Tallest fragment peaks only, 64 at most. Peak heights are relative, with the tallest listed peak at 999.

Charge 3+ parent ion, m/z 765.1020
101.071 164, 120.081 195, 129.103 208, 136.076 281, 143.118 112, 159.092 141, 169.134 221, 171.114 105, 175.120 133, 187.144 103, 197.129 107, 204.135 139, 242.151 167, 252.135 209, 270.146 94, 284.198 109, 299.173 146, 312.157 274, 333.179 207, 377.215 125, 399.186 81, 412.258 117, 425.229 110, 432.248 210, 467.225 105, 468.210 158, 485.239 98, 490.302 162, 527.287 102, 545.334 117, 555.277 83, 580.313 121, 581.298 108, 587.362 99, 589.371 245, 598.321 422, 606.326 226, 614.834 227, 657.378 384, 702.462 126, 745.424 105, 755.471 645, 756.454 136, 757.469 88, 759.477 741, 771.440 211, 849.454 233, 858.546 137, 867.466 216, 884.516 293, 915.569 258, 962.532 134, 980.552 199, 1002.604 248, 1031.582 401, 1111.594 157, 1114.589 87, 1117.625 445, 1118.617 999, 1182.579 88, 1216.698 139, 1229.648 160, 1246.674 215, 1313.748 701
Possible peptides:
  QAVADIPATLPVDSGVGIVLTTR [near certain]
Formula: C101H173N27O33 | Bond coverage: 16 of 22 | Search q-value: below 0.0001 | Protein: Methionine synthase (DVU_1585, Q72BP9) | Residues: 284-306 | Organism: Nitratidesulfovibrio vulgaris | Measured neutral mass: 2292.284 Da | Order not fixed by the main ion series: Q1-V3, A4-D5, P7-T9
Peak identities:
101.071: a1
143.118: internal AV-CO
169.134: internal PV-CO
171.114: internal AV
175.120: y1
197.129: internal PV
242.151: internal AVA
252.135: internal PAT-H2O
270.146: internal PAT
299.173: b3
312.157: internal PVD
377.215: y3
467.225: b5-H2O
468.210: b5-NH3
485.239: b5
490.302: y4
555.277: internal PVDSGV
580.313: b6-H2O
581.298: b6-NH3
589.371: y5
598.321: b6
657.378: y13++
702.462: y6
759.477: y7
849.454: b9-H2O
858.546: y8
867.466: b9
915.569: y9
980.552: b10
1002.604: y10
1117.625: y11
1216.698: y12
1313.748: y13

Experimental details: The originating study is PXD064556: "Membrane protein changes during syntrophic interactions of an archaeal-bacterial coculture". The study's record names Nitratidesulfovibrio vulgaris str. Hildenborough and Methanococcus maripaludis S2. Experimental condition: material: whole cells; medium: CCMA medium, anaerobic, 37 °C; time: stationary phase. Protein digestion was performed with trypsin. Measured on Orbitrap Exploris 480 (HCD).